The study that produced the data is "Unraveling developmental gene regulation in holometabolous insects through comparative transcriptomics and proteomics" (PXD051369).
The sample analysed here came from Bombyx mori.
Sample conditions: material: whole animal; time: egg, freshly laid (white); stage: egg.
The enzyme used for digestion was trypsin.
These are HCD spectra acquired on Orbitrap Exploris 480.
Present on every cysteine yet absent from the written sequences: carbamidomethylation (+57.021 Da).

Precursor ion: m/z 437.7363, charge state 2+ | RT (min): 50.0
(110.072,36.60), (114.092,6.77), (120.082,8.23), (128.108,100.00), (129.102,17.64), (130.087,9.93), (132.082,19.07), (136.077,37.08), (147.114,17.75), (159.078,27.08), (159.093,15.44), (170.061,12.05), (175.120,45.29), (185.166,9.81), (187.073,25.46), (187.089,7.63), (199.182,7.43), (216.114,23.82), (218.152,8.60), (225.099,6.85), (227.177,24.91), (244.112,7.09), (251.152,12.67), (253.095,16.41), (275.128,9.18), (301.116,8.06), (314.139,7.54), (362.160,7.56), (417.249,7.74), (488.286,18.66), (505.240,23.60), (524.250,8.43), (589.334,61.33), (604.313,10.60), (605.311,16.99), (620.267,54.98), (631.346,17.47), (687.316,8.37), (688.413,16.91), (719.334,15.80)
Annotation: 175.120 y1; 417.249 y3; 488.286 y4; 589.334 y5; 187.073 b2; 159.078 a2
Proposed sequence: DAVTALER 0.99
Mods: none; Error: +2.8 ppm; Intensity explained: 23%; Bonds covered: 5 of 7; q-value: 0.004; From protein: Protein Mo25 (A0A8R2MAX9); Taxon: Bombyx mori; Neutral mass: 873.458 Da; Order not shown by the fragments: D1-A2, L6-E7